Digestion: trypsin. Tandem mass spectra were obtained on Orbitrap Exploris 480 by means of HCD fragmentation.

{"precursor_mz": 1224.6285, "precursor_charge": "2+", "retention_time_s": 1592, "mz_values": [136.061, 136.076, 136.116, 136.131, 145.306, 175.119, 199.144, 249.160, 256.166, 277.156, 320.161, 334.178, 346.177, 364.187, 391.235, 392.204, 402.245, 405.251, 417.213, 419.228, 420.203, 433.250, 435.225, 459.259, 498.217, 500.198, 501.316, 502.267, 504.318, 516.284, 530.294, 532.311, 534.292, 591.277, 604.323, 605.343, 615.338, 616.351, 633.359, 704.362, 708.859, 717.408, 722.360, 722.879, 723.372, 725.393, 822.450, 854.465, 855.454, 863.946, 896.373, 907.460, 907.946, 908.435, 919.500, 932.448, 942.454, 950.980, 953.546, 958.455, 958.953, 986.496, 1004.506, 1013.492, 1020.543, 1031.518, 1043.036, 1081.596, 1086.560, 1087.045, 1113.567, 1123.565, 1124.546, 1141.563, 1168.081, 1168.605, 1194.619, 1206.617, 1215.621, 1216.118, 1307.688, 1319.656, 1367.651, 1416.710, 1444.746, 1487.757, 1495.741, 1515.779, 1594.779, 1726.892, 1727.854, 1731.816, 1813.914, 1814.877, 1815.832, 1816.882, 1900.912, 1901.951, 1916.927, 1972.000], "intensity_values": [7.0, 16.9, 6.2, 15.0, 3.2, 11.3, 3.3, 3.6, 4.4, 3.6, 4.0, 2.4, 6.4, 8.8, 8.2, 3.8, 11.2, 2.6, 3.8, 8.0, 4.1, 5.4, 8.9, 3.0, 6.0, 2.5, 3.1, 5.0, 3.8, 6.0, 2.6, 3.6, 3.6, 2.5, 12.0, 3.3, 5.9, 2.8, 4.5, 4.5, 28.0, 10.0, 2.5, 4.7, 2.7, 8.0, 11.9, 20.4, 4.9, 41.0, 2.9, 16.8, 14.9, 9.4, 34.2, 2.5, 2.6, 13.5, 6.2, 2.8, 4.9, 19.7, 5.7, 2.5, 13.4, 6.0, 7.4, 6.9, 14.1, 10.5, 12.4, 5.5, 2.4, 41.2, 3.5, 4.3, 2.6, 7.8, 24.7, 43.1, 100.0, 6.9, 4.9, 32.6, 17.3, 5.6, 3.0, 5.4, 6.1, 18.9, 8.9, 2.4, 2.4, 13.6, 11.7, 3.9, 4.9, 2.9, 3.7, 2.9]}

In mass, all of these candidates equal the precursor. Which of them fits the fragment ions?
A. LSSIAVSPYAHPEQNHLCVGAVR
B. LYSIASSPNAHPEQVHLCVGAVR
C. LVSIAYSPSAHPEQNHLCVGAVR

Candidate B, LYSIASSPNAHPEQVHLCVGAVR. The counts of b and y ions that match are 10 for A, 28 for B and 9 for C.

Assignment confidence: confident
Peaks accounted for: 136.076 (immonium Y), 175.119 (y1), 249.160 (a2), 277.156 (b2), 346.177 (b3-H2O), 364.187 (b3), 402.245 (y4), 435.225 (internal-YSIA), 459.259 (b4-H2O), 501.316 (y5), 530.294 (b5-H2O), 604.323 (y6), 704.362 (b7-H2O), 717.408 (y7), 722.879 (y13 2+), 854.465 (y8), 863.946 (y16 2+), 907.460 (y17 2+), 942.454 (y18-NH3 2+), 950.980 (y18 2+), 953.546 (y9), 986.496 (y19 2+), 1004.506 (b10), 1043.036 (y20 2+), 1081.596 (y10), 1086.560 (y21 2+), 1113.567 (a11), 1123.565 (b11-H2O), 1124.546 (b11-NH3), 1141.563 (b11), 1168.081 (y22 2+), 1215.621 (precursor-H2O 2+), 1216.118 (precursor-NH3 2+), 1307.688 (y12), 1367.651 (b13), 1444.746 (y13), 1515.779 (y14), 1594.779 (b15), 1726.892 (y16), 1813.914 (y17), 1972.000 (y19)
Probably mixed in: VVGYITPDDAPPSDTPPPPEVQR/2 at m/z 1224.11, with 199.144 (b2), 256.166 (b3), 419.228 (b4), 532.311 (b5), 633.359 (b6), 725.393 (y6), 822.450 (y7), 919.500 (y8), 1020.543 (y9), 1319.656 (y12), 1416.710 (y13), 1487.757 (y14), 1916.927 (b19)